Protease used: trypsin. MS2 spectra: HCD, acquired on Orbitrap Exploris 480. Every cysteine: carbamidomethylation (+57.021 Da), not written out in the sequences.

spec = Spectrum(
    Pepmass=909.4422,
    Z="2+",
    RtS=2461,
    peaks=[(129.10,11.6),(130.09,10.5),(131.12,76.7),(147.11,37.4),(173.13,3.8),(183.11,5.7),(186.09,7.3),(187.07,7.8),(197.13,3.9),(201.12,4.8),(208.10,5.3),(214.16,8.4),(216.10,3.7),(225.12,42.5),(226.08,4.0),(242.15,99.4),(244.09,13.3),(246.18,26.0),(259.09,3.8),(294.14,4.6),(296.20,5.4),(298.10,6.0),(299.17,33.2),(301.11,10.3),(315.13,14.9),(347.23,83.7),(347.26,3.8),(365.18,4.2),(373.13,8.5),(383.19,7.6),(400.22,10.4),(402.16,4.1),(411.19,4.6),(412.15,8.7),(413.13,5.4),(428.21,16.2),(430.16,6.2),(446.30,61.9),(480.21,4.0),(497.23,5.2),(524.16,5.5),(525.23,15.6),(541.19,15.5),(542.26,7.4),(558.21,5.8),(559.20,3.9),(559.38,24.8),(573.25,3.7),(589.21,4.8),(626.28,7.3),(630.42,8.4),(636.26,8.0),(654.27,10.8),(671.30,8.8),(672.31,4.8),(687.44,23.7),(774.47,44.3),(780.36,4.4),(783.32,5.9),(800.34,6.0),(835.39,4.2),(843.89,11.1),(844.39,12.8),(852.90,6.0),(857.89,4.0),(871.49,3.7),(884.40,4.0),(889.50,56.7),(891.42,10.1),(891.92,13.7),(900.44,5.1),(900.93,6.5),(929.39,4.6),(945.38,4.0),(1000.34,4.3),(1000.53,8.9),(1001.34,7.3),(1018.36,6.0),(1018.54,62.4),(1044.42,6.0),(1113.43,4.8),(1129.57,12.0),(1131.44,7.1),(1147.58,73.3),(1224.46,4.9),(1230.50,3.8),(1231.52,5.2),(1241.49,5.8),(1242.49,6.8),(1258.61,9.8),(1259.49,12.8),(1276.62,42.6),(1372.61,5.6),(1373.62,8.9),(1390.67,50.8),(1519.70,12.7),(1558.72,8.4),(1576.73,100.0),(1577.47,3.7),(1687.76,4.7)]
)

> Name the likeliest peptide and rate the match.
LQGENEEEDSGAIVTVK - high, 99%

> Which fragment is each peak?
- y15, 1576.73
- b2, 242.15
- y3, 347.23
- y11, 1147.58
- y10, 1018.54
- y4, 446.30
- y9, 889.50
- y13, 1390.67
- y8, 774.47
- y12, 1276.62
- b2-17, 225.12
- y1, 147.11
- b3, 299.17
- y2, 246.18
- y5, 559.38
- y7, 687.44
- b4, 428.21
- b5-17, 525.23
- int(QGE), 315.13
- int(EN), 244.09
- y16-17^2, 844.39
- y14, 1519.70
- y11-18, 1129.57
- y1-18, 129.10
- y16-18^2, 843.89
- b6-17, 654.27
- y1-17, 130.09
- a4, 400.22
- int(GEN), 301.11
- y12-18, 1258.61
- y10-18, 1000.53
- b6, 671.30
- int(ENE), 373.13
- y6, 630.42
- a2, 214.16
- y15-18, 1558.72
- int(GE), 187.07
- b5, 542.26
- int(QG), 186.09
- b10, 1131.44
- b12-18 13C, 1242.49
- precursor-17^2, 900.93
- int(GENE), 430.16
- y16^2, 852.90
- b7, 800.34
- b9, 1044.42
- b7-17, 783.32
- b12-18, 1241.49
- int(VT-18), 183.11
- precursor-18^2, 900.44
- int(VT), 201.12
- b10-18, 1113.43
- y16-17, 1687.76
- b8, 929.39
- b4-17, 411.19
- y15-17^2, 780.36
- int(EN-18), 226.08
- int(VT-28), 173.13
- int(EE), 259.09
- y9-18, 871.49
- int(SGA), 216.10

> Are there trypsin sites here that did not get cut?
No, none.